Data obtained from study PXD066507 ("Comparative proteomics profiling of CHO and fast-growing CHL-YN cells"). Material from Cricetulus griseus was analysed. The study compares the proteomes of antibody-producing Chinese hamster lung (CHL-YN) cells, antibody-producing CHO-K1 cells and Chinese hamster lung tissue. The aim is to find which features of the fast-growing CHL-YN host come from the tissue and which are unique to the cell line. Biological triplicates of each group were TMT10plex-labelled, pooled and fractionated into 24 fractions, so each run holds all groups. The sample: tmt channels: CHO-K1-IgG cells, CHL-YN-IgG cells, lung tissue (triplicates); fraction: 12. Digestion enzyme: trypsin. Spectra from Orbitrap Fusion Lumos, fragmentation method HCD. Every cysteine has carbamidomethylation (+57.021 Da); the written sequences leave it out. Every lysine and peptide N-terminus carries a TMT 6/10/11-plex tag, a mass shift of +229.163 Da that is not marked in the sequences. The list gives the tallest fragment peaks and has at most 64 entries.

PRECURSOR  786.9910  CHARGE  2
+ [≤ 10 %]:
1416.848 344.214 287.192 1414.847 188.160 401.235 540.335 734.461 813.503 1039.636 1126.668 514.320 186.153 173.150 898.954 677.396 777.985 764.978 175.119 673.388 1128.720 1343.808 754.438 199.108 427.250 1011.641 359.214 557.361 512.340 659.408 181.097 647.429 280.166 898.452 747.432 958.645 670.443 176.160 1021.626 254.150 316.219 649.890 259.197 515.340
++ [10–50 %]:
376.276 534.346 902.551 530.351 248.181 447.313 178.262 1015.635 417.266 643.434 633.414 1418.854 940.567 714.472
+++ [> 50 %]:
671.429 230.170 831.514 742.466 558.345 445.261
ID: GGTILAPTVSAK [near certain]
Mass error: +1.4 ppm | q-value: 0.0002 | Neutral mass: 1571.967 Da | Order taken from the database: none
Matched peaks: 376.276 = y1, 447.313 = y2, 534.346 = y3, 633.414 = y4, 734.461 = y5, 831.514 = y6, 902.551 = y7, 1015.635 = y8, 1128.720 = y9, 287.192 = b1, 344.214 = b2, 445.261 = b3, 558.345 = b4, 671.429 = b5, 742.466 = b6, 940.567 = b8, 1039.636 = b9, 1126.668 = b10, 813.503 = y6-H2O, 427.250 = b3-H2O, 540.335 = b4-H2O, 1021.626 = b9-H2O, 259.197 = a1, 316.219 = a2, 417.266 = a3, 530.351 = a4, 643.434 = a5, 714.472 = a6, 1011.641 = a9, 777.985 = precursor-H2O^2, 181.097 = int. PT-H2O, 199.108 = int. PT, 230.170 = tag ion